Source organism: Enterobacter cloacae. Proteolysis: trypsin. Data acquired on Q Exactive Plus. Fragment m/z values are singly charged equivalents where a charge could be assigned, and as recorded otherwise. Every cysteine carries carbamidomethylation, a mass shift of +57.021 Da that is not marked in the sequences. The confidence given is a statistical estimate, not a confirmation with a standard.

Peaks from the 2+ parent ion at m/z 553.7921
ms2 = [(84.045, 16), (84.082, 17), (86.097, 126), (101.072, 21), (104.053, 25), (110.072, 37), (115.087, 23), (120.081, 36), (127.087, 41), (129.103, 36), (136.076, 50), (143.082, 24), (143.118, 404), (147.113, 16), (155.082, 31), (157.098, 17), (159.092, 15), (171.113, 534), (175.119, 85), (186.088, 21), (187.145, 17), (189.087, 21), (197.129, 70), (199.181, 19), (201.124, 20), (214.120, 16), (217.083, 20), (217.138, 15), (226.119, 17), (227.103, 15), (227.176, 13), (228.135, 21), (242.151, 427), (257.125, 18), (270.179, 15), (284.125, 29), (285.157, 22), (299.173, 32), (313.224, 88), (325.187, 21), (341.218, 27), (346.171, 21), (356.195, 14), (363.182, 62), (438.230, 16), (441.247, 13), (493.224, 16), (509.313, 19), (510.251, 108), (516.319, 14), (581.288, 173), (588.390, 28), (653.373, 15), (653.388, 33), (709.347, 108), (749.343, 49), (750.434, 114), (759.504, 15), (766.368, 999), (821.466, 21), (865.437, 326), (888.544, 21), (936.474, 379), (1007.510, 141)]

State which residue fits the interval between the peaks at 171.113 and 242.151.
The two peaks differ by 71.038; this matches alanine (A), residue mass 71.037.

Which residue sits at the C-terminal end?
Arginine, i.e. R.

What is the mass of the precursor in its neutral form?
That works out to 1105.570 Da: (m/z − 1.00728) × 2.

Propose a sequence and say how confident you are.
VAAVGQAFGMR
Confidence in the match: 99%

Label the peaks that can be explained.
y1 (175.119), y3 (363.182), y4 (510.251), y5 (581.288), y6 (709.347), y7 (766.368), y8 (865.437), y9 (936.474), y10 (1007.510), b2 (171.113), b3 (242.151), b4 (341.218), y4-NH3 (493.224), y7-NH3 (749.343), a2 (143.118), a4 (313.224), int AA-CO (115.087), int VG-CO (129.103), int AA (143.082), int VG (157.098), int GQ (186.088), int AVG (228.135), int GQA (257.125), int VGQ (285.157), int AAVG (299.173), int AVGQ (356.195), immonium Q-NH3 (84.045), immonium Q (101.072), immonium M (104.053), immonium F (120.081)

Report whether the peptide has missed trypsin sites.
It has none.

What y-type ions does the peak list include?
y1, y3, y4, y5, y6, y7, y8, y9 and y10.

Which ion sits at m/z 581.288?
That peak, m/z 581.288, is y5: the last 5 residues (AFGMR), charge 1+.